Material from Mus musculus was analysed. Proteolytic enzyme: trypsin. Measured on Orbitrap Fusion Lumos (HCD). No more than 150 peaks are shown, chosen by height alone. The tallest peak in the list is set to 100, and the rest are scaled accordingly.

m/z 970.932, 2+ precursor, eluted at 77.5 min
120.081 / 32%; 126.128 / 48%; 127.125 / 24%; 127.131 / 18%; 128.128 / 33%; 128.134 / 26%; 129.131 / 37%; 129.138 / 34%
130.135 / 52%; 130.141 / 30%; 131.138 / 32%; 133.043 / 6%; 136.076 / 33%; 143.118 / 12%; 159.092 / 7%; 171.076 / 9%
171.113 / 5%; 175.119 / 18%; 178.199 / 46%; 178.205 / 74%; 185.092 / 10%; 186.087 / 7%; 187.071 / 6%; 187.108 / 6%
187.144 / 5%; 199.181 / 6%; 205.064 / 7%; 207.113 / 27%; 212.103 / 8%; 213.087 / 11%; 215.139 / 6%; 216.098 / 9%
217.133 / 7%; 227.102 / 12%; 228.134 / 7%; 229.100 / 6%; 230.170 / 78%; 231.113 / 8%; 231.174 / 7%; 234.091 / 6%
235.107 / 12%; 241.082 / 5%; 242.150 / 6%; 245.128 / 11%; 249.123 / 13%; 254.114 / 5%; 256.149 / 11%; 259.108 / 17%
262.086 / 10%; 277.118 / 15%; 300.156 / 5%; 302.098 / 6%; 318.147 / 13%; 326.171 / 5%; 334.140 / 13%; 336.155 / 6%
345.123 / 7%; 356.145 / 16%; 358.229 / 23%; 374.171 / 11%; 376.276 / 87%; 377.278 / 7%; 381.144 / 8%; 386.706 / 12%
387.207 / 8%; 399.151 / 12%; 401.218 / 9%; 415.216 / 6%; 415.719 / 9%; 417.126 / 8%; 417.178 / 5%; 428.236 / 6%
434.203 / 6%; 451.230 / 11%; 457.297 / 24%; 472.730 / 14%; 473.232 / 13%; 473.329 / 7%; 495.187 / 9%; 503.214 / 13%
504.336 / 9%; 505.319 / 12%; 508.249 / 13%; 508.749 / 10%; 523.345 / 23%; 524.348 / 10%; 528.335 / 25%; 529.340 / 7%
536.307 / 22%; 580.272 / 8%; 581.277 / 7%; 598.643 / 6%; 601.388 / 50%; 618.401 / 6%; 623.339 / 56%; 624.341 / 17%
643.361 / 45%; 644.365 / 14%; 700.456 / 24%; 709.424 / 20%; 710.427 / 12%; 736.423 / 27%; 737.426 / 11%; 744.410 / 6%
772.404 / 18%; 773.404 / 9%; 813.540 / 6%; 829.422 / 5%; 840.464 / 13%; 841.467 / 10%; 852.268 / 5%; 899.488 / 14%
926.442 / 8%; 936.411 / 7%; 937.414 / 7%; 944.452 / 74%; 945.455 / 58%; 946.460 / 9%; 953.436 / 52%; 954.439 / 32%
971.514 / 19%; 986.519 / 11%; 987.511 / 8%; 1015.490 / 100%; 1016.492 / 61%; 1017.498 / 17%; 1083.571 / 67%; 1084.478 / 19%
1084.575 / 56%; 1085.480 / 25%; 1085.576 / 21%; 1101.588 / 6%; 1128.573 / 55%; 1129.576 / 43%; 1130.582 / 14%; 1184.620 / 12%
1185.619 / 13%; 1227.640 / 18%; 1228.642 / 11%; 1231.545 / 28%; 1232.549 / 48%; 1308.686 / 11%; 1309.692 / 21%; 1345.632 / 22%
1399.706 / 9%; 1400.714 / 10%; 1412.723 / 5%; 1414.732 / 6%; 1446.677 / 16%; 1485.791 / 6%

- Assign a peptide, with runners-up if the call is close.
  SFTC[Carbamidomethyl]TLFMPFEEFER, confident, 99%

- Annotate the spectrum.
  120.081	imm(F)
126.128	reporter
127.125	reporter
127.131	reporter
128.128	reporter
128.134	reporter
129.131	reporter
129.138	reporter
130.135	reporter
130.141	reporter
131.138	reporter
133.043	imm(C(cam))
175.119	y1
207.113	a2
235.107	b2
318.147	b3-H2O
336.155	b3
434.203	y3-NH3
451.230	y3
580.272	y4
936.411	y7-NH3
937.414	y7-NH3 isotope
953.436	y7
954.439	y7 isotope
1084.478	y8
1085.480	b9
1231.545	y9
1232.549	b10

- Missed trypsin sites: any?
  Missed sites: 0.

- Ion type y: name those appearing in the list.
  y1, y3, y4, y7, y8 and y9.